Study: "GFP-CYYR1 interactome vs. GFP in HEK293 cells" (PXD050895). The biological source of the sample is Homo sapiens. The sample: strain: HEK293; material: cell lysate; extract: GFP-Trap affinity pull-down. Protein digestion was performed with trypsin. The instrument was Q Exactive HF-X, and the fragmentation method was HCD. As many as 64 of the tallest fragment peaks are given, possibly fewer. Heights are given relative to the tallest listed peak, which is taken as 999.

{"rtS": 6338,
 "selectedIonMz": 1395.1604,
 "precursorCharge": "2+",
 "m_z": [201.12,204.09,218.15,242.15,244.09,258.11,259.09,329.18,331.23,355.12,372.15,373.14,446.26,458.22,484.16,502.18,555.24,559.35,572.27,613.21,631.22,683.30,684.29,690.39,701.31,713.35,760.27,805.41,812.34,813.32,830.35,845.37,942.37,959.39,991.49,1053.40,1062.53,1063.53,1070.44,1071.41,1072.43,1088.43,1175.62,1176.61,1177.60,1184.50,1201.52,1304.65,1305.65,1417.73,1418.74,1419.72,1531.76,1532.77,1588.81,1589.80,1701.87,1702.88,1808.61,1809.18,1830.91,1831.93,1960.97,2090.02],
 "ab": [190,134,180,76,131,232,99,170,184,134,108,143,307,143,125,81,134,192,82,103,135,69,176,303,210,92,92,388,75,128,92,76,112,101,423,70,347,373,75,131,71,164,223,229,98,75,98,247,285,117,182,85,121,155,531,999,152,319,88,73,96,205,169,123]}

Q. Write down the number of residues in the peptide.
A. 24 residues.

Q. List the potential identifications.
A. SLQENEEEEIGNLELAWDMLDLAK 99%

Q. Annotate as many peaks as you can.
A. 218.15: y2, 331.23: y3, 446.26: y4, 559.35: y5, 690.39: y6, 805.41: y7, 991.49: y8, 1062.53: y9, 1175.62: y10, 1304.65: y11, 1417.73: y12, 1531.76: y13, 1588.81: y14, 1701.87: y15, 1830.91: y16, 201.12: b2, 329.18: b3, 458.22: b4, 572.27: b5, 701.31: b6, 830.35: b7, 959.39: b8, 1088.43: b9, 1201.52: b10, 555.24: b5-NH3, 683.30: b6-H2O, 684.29: b6-NH3, 812.34: b7-H2O, 813.32: b7-NH3, 942.37: b8-NH3, 1070.44: b9-H2O, 1071.41: b9-NH3, 1184.50: b10-NH3, 242.15: internal LQ, 244.09: internal EN, 258.11: internal QE, 259.09: internal EE, 355.12: internal ENE-H2O, 372.15: internal QEN, 373.14: internal ENE, 502.18: internal ENEE, 1063.53: y9 M+1, 1176.61: y10 M+1, 1305.65: y11 M+1, 1418.74: y12 M+1, 1532.77: y13 M+1, 1589.80: y14 M+1, 1831.93: y16 M+1

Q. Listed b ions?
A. b2, b3, b4, b5, b6, b7, b8, b9 and b10.

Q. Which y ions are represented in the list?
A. y2, y3, y4, y5, y6, y7, y8, y9, y10, y11, y12, y13, y14, y15 and y16.

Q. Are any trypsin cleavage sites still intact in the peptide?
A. None were missed.

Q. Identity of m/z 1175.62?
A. The peak at m/z 1175.62 is assigned to y10, which represents the last 10 residues (LAWDMLDLAK), charge 1+.